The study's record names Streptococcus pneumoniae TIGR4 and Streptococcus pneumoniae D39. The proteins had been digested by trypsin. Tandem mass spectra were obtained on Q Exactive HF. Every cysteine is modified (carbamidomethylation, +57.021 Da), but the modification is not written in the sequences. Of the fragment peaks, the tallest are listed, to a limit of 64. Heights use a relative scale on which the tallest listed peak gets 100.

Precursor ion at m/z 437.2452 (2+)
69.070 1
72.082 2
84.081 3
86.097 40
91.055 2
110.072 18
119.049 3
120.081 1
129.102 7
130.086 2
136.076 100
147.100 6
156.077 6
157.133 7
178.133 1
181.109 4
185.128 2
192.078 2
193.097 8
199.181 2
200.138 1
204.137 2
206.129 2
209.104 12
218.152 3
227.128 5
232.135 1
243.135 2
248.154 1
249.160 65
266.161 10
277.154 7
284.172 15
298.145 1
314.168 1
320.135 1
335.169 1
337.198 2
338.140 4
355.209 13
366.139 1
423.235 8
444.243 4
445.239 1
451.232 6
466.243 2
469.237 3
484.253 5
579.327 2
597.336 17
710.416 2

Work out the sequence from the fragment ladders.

A neutral mass of 872.476 Da follows from the precursor at m/z 437.2452 with charge 2+.

With water plus a proton (19.018) as the starting point, the y ladder from the C-terminus reads:
y2 284.172: +265.154 = a gap that may be H + K (this step gives no order)
y3 355.209: +71.037 = A
y4 484.253: +129.044 = E
y5 597.336: +113.083 = L/I
y6 710.416: +113.080 = L/I
The gap from the last y ion to the whole peptide (MH+) is 163.07, which corresponds to Y

These singly charged ions give only part of the sequence: YLLEA<265.154>. L stands for leucine or isoleucine, which have the same mass.

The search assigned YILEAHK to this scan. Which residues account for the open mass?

265.154 = HK (calculated 265.154)
Whole peptide: calculated 872.476 Da, measured 872.476.

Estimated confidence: secure
Fragment ions: imm. K-NH3 84.081, imm. L/I 86.097, imm. H 110.072, y1-H2O 129.102, y1-NH3 130.086, imm. Y 136.076, int. AH-CO 181.109, int. AH 209.104, int. LE 243.135, a2 249.160, y2-H2O 266.161, b2 277.154, y2 284.172, int. LEA 314.168, y3-H2O 337.198, y3 355.209, int. LEAH 451.232, y4-H2O 466.243, y4 484.253, y5-H2O 579.327, y5 597.336, y6 710.416